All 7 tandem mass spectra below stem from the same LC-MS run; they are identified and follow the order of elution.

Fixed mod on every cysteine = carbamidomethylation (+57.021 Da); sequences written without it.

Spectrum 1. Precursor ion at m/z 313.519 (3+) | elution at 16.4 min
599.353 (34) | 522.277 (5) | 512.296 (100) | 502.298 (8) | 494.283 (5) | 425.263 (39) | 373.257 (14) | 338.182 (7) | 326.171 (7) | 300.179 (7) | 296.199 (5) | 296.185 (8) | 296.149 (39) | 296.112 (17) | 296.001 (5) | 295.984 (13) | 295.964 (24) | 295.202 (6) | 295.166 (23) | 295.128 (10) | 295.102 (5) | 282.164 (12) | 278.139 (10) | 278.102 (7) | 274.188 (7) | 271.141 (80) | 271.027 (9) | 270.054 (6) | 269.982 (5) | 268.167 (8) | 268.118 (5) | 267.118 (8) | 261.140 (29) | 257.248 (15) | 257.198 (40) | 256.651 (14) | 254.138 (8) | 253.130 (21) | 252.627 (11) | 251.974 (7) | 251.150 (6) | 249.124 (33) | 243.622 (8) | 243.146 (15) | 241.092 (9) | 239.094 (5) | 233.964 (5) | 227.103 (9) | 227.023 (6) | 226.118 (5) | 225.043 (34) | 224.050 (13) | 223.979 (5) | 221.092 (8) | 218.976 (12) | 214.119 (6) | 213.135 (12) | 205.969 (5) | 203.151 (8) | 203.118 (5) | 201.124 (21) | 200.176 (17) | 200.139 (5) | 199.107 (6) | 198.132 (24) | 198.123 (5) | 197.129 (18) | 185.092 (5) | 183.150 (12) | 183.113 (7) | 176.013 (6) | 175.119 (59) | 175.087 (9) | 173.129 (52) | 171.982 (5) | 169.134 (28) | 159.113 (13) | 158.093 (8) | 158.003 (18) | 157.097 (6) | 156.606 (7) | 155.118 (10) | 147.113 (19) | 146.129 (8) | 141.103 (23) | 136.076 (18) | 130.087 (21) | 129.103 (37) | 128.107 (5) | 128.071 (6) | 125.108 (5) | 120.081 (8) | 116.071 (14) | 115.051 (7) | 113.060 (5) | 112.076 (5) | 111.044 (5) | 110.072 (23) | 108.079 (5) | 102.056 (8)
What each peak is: 102.056 [imm(E)], 158.093 [y1-NH3+], 175.119 [y1+], 274.188 [y2+], 300.179 [y5++], 373.257 [y3+], 502.298 [y4+], 599.353 [y5+]
Suggested sequence: K(+114.04)PPEVVR [strong, 90%]
PTMs: a diglycine remnant of ubiquitin on K1 | Calculated mass: 937.5345 Da | Cleavages seen: 5 of 6 | Stretches of unproven order: K1-P2

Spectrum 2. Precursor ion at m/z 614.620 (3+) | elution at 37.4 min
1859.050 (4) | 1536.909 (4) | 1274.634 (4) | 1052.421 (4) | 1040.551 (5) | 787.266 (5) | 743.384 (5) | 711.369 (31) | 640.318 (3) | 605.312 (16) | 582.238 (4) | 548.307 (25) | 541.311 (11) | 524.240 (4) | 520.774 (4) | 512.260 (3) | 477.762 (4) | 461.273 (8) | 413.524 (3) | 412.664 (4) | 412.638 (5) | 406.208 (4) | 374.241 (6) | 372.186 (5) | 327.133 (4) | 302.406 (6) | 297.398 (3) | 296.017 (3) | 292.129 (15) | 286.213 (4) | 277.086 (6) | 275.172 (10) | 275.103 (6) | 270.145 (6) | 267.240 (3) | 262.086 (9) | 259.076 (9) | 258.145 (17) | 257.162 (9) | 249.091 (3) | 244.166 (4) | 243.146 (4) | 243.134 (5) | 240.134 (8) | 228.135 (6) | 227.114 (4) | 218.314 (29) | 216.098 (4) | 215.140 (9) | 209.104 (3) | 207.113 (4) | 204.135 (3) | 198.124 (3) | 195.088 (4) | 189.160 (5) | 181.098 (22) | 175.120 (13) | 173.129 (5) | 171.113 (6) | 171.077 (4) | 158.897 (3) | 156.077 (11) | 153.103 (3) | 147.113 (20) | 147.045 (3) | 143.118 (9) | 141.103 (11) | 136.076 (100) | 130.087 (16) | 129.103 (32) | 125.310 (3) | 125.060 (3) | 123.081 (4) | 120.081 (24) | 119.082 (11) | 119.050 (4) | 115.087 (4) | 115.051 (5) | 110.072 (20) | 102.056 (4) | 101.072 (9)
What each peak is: 101.072 [imm(Q)], 102.056 [imm(E)], 120.081 [imm(F)], 129.103 [y1-H2O+], 130.087 [y1-NH3+], 136.076 [imm(Y)], 147.113 [y1+], 228.135 [VQ internal], 249.091 [M(+15.99)E-CO internal], 257.162 [y2-H2O+], 258.145 [y2-NH3+], 259.076 [M(+15.99)E-H2O internal], 275.103 [b2-NH3+], 275.172 [y2+], 277.086 [M(+15.99)E internal], 292.129 [b2+], 374.241 [y3+], 406.208 [K(+114.04)Y internal], 461.273 [y4+], 512.260 [y8-NH3++], 520.774 [y8++], 548.307 [y5+], 711.369 [y6+], 1274.634 [y10+]
Suggested sequence: YQM(+15.99)ESFSK(+114.04)YSSVQK [very strong, 99%]
PTMs: oxidation on M3 and a diglycine remnant of ubiquitin on K8 | Calculated mass: 1840.8302 Da | Cleavages seen: 9 of 13 | Stretches of unproven order: Y1-Q2, M3-E4, S5-F6, S7-K8

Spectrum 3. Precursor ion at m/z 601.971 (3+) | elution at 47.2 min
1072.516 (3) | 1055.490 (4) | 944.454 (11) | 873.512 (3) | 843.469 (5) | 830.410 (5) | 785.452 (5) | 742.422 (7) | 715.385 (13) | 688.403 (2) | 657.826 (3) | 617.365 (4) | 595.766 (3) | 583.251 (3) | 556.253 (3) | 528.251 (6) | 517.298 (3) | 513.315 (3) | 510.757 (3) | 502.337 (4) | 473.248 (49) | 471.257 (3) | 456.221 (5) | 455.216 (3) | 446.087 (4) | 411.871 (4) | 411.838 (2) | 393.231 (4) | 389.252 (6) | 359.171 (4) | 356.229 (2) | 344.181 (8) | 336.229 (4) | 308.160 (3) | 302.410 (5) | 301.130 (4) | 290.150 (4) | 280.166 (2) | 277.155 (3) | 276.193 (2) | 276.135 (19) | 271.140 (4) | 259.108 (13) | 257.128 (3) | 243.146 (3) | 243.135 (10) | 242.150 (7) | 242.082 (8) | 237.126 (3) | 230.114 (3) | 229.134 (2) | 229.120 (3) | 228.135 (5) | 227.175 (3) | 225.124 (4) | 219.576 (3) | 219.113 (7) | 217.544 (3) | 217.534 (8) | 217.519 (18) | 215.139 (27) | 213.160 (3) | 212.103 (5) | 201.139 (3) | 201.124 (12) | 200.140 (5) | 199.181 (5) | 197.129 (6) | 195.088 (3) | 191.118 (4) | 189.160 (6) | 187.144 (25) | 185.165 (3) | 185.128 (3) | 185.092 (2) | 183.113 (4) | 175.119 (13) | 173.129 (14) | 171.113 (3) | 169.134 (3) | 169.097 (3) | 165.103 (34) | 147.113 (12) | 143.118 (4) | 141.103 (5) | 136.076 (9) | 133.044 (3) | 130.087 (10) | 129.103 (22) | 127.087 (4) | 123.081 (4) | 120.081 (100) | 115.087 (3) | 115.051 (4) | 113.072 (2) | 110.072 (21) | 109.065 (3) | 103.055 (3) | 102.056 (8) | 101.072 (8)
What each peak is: 101.072 [imm(Q)], 102.056 [imm(E)], 120.081 [imm(F)], 175.119 [y1+], 237.126 [y4++], 259.108 [b2-NH3+], 276.135 [b2+], 344.181 [TIE internal], 359.171 [b3-H2O+], 456.221 [y4-NH3+], 473.248 [y4+], 528.251 [y8-NH3++], 657.826 [y10++], 715.385 [y5+], 830.410 [y6+], 944.454 [y7+], 1055.490 [y8-NH3+], 1072.516 [y8+]
Suggested sequence: FQTIELQNDK(+114.04)PNSR [very strong, 99%]
PTMs: a diglycine remnant of ubiquitin on K10 | Calculated mass: 1802.8911 Da | Cleavages seen: 8 of 13 | Stretches of unproven order: F1-Q2, T3-I4, E5-L6, P11-S13

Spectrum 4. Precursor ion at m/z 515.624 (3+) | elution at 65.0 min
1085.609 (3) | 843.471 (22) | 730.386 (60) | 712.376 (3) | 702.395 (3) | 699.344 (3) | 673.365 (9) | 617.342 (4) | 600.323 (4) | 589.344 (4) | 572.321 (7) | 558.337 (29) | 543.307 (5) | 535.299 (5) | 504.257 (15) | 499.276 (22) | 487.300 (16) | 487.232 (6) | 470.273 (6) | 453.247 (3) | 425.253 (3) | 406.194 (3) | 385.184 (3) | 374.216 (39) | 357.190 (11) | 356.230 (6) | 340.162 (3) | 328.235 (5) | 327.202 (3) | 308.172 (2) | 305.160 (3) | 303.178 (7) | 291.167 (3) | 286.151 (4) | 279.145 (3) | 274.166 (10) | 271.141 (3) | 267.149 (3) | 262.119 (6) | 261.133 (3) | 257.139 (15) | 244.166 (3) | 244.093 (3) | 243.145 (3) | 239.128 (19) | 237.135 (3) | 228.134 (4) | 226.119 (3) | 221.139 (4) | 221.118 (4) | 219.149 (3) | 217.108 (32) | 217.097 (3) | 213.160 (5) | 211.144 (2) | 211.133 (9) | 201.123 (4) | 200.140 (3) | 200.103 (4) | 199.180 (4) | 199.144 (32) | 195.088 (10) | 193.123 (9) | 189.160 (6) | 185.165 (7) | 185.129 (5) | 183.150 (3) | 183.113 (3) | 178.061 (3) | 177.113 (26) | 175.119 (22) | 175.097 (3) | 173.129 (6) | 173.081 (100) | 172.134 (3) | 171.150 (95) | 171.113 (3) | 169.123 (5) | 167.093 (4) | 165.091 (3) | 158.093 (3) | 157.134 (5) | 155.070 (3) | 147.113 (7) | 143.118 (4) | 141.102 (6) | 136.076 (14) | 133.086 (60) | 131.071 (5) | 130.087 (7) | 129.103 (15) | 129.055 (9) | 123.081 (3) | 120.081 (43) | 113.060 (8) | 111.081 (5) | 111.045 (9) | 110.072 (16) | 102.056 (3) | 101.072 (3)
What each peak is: 101.072 [imm(Q)], 120.081 [imm(F)], 158.093 [y1-NH3+], 171.150 [a2+], 175.119 [y1+], 199.144 [b2+], 244.093 [GDA internal], 286.151 [y2-NH3+], 303.178 [y2+], 357.190 [y3-NH3+], 374.216 [y3+], 470.273 [y4-NH3+], 487.300 [y4+], 504.257 [FNK(+114.04) internal], 543.307 [y9++], 558.337 [y5+], 617.342 [FNK(+114.04)I internal], 673.365 [y6+], 702.395 [b5+], 712.376 [y7-H2O+], 730.386 [y7+], 843.471 [y8+], 1085.609 [y9+]
Suggested sequence: VVFNK(+114.04)IGDAIAQR [very strong, 99%]
PTMs: a diglycine remnant of ubiquitin on K5 | Calculated mass: 1543.8471 Da | Cleavages seen: 10 of 12 | Stretches of unproven order: F3-N4

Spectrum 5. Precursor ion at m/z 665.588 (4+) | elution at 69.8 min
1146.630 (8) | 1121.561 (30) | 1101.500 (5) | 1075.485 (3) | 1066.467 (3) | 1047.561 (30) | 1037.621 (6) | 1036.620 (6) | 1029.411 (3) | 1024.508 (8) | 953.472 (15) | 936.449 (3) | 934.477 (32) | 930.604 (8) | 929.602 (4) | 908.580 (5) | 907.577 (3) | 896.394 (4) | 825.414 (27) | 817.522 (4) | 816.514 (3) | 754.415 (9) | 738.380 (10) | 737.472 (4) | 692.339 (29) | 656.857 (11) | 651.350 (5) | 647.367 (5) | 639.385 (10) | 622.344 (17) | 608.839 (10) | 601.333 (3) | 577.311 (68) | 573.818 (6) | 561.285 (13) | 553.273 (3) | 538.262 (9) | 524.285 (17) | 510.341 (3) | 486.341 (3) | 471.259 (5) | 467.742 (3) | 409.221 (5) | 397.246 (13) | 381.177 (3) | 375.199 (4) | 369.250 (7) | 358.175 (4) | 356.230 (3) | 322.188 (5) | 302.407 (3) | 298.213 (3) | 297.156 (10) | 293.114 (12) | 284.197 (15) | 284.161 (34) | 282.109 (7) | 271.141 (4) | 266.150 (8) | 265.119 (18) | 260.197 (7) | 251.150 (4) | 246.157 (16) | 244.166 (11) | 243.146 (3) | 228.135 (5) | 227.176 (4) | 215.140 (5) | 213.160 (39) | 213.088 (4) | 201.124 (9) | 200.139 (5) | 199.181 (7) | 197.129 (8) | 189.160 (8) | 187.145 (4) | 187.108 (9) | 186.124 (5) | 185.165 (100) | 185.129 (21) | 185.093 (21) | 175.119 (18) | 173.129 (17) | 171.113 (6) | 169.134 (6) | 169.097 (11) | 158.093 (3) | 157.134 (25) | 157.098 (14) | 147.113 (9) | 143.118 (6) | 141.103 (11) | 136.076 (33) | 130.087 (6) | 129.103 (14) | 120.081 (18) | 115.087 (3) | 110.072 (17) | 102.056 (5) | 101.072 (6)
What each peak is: 101.072 [imm(Q)], 102.056 [imm(E)], 110.072 [imm(H)], 136.076 [imm(Y)], 158.093 [y1-NH3+], 175.119 [y1+], 185.165 [a2+], 213.160 [b2+], 246.157 [y2+], 284.197 [b3+], 297.156 [PAQ internal], 298.213 [ALL internal], 358.175 [y3-NH3+], 375.199 [y3+], 538.262 [y4+], 561.285 [y10++], 651.350 [y5+], 738.380 [y6+], 825.414 [y7+], 936.449 [y8-NH3+], 953.472 [y8+], 1024.508 [y9+], 1075.485 [y18++], 1121.561 [y10+]
Suggested sequence: LVALLDCAHDSTK(+114.04)PAQSSLYEAR [very strong, 99%]
PTMs: a diglycine remnant of ubiquitin on K13 | Calculated mass: 2658.3072 Da | Cleavages seen: 13 of 22 | Stretches of unproven order: L1-V2, D6-K13

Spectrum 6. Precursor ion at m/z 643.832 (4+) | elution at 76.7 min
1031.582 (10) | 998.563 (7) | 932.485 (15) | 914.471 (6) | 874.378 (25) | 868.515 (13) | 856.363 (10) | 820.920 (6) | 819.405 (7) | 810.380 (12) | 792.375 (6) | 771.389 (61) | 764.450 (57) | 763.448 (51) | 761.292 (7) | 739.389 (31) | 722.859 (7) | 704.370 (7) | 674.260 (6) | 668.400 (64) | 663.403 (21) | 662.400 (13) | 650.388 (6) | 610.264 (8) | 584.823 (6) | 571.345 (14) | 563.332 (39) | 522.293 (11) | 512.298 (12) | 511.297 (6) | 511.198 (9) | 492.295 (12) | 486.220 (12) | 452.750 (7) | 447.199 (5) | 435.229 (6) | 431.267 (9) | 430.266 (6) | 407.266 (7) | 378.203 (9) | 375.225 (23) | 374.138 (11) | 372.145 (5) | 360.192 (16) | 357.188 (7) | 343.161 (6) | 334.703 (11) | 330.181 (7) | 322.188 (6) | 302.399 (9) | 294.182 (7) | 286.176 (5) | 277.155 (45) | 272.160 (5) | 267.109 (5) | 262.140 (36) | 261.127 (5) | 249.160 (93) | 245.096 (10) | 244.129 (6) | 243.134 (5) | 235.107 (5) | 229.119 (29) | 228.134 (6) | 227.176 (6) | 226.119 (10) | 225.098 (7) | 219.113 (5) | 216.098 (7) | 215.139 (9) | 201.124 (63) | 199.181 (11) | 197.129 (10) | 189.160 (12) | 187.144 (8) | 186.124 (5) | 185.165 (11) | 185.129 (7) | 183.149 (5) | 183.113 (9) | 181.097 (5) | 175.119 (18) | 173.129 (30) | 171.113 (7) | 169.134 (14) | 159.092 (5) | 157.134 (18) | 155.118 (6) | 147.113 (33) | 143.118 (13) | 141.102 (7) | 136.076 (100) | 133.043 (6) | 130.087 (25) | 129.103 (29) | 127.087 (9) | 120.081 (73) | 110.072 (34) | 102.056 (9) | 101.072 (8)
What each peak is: 102.056 [imm(E)], 110.072 [imm(H)], 120.081 [imm(F)], 129.103 [y1-H2O+], 130.087 [y1-NH3+], 136.076 [imm(Y)], 147.113 [y1+], 169.134 [VP-CO internal], 197.129 [VP internal], 201.124 [a2+], 229.119 [b2+], 235.107 [FS internal], 244.129 [y2-H2O+], 245.096 [PM(+15.99) internal], 262.140 [y2+], 267.109 [EH internal], 286.176 [y5++], 294.182 [PPV internal], 334.703 [y6++], 343.161 [b3+], 357.188 [NK(+114.04) internal], 374.138 [PM(+15.99)E internal], 375.225 [y3+], 407.266 [LPPV internal], 511.198 [PM(+15.99)EH internal], 522.293 [PPVID internal], 571.345 [y5+], 584.823 [y10++], 650.388 [y6-H2O+], 668.400 [y6+], 674.260 [PM(+15.99)EHY internal], 722.859 [y12++], 761.292 [PM(+15.99)EHYS internal], 764.450 [y7-NH3+], 819.405 [b6+], 820.920 [y14++], 868.515 [y8+], 914.471 [b7-H2O+], 932.485 [b7+], 1031.582 [y9+]
Suggested sequence: VENK(+114.04)FSLVPM(+15.99)EHYSLPPVIDK [very strong, 99%]
PTMs: a diglycine remnant of ubiquitin on K4 and oxidation on M10 | Calculated mass: 2571.3043 Da | Cleavages seen: 13 of 20 | Stretches of unproven order: V1-E2, K4-S6, V8-P9, M10-E11, S14-L15, P17-V18

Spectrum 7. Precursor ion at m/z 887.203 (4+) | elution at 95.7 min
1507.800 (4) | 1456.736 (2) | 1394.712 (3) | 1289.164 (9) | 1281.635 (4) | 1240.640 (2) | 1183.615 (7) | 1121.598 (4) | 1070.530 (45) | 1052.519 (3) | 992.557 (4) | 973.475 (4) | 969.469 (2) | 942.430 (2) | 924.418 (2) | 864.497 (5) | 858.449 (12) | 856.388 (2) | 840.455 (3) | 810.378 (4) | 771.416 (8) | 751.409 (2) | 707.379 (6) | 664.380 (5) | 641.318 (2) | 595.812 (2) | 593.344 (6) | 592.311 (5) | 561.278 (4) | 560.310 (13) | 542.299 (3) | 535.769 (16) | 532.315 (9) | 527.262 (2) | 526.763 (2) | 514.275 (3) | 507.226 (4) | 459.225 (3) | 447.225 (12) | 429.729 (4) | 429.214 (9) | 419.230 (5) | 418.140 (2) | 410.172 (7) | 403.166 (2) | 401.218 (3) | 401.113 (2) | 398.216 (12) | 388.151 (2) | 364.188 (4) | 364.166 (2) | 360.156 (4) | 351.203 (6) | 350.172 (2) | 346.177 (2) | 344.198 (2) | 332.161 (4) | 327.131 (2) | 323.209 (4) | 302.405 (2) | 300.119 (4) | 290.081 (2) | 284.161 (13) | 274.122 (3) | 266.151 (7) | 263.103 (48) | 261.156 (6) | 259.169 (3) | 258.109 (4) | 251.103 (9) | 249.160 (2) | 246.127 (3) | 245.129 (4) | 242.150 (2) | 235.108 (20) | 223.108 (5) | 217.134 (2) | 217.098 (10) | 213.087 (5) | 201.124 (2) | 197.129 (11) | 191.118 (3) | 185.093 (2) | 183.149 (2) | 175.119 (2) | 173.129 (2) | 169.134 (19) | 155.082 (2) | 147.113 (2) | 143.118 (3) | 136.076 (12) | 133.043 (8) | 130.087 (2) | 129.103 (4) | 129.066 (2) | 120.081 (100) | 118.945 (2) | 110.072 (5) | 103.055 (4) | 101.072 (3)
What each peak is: 101.072 [imm(Q)], 110.072 [imm(H)], 120.081 [imm(F)], 129.103 [y1-H2O+], 130.087 [y1-NH3+], 133.043 [imm(C(cam))], 136.076 [imm(Y)], 147.113 [y1+], 155.082 [PG internal], 169.134 [PV-CO internal], 173.129 [SI-CO internal], 185.093 [SP internal], 197.129 [PV internal], 201.124 [SI internal], 213.087 [PD internal], 217.134 [FP-CO internal], 223.108 [SY-CO internal], 235.108 [a2+], 242.150 [IQ internal], 245.129 [FP internal], 246.127 [CI-CO internal], 251.103 [SY internal], 258.109 [QE internal], 261.156 [y2+], 263.103 [b2+], 266.151 [PVS-H2O internal], 274.122 [CI internal], 284.161 [PVS internal], 290.081 [EC internal], 300.119 [PDS internal], 332.161 [VSY-H2O internal], 344.198 [FPV internal], 346.177 [SYL-H2O internal], 350.172 [VSY internal], 351.203 [PGPV internal], 360.156 [DFP internal], 364.188 [SYL internal], 398.216 [y3+], 401.218 [K(+114.04)AS internal], 403.166 [ECI internal], 410.172 [b3+], 418.140 [QEC internal], 429.729 [y7++], 447.225 [PVSY internal], 459.225 [DFPV internal], 507.226 [b4+], 526.763 [y9-H2O++], 527.262 [y9-H2O++ isotope], 535.769 [y9++], 560.310 [PVSYL internal], 561.278 [y4+], 592.311 [y10++], 593.344 [PGPVK(+114.04) internal], 664.380 [PGPVK(+114.04)A internal], 771.416 [y6+], 856.388 [b7+], 858.449 [y7+], 969.469 [b8+], 973.475 [y8+], 1052.519 [y9-H2O+], 1070.530 [y9+], 1183.615 [y10+], 1240.640 [y21++], 1289.164 [y22++], 1456.736 [y12+]
Suggested sequence: FDFPVSYLPGPVK(+114.04)ASIQECILPDSPLYHNK [very strong, 99%]
PTMs: a diglycine remnant of ubiquitin on K13 | Calculated mass: 3544.7701 Da | Cleavages seen: 16 of 29 | Stretches of unproven order: F1-D2, V5-Y7, G10-E18, C19-I20, P25-L26

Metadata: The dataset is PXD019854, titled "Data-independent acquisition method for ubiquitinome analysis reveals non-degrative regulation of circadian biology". Material from Homo sapiens was analysed. Conditions of this sample: strain: U2OS; material: cells; treatment: MG132 (proteasome inhibitor); dose: 10 µM; time: 4 h; medium: DMEM with 10% fetal bovine serum; extract: diGly (K-ε-GG) antibody enrichment; fraction: pool P1. Peptides were produced with trypsin as the protease. The fragmentation method was HCD, and the measurements were made on Q Exactive.